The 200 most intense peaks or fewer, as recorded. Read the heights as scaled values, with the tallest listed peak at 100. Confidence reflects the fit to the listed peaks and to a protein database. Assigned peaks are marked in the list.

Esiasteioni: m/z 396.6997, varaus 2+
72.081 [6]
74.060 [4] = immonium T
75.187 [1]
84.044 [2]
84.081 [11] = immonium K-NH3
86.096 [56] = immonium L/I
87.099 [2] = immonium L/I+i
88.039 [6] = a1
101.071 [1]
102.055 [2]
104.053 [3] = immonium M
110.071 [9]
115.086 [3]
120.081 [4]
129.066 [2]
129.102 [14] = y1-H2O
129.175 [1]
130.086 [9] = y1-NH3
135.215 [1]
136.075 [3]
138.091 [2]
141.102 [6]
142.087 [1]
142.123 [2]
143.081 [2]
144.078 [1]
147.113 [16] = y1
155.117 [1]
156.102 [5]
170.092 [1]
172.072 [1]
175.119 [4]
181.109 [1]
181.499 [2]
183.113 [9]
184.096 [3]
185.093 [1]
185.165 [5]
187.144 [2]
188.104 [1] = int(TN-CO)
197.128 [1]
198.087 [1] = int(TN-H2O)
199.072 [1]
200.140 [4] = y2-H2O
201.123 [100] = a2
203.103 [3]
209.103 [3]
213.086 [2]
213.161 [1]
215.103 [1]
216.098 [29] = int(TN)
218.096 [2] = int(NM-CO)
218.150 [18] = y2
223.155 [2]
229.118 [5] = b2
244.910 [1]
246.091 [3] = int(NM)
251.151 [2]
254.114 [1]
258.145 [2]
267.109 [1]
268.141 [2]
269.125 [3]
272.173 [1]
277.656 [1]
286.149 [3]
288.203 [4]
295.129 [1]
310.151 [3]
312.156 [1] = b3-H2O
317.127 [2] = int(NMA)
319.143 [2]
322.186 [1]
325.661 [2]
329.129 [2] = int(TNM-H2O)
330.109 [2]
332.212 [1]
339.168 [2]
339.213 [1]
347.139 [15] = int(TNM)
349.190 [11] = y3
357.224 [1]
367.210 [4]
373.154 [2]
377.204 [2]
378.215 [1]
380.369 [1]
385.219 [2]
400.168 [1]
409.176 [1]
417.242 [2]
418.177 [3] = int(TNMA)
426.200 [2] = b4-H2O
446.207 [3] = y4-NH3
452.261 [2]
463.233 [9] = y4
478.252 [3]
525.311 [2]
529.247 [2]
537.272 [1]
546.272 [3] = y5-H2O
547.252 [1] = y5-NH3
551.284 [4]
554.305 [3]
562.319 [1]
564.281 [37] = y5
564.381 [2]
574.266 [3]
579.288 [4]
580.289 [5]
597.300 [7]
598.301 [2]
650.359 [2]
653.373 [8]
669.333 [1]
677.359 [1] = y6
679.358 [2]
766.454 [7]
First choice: DLTNMAK
ID confidence: 0.99
Formula: C32H57N9O12S
Calculated mass: 791.3847 Da
Precursor mass error: +0.1 ppm
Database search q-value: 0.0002
Source protein: rRNA 2'-O-methyltransferase fibrillarin (TGME49_311430, A0A125YVR6)
Measured neutral mass: 791.385 Da
Order not fixed by the main ion series: none

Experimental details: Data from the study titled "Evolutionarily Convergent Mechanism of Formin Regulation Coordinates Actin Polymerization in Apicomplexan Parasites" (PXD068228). The sample is from Toxoplasma gondii ME49. Experimental condition: strain: ME49; extract: in-gel tryptic digest. The sample was digested using trypsin. The data come from Orbitrap Eclipse.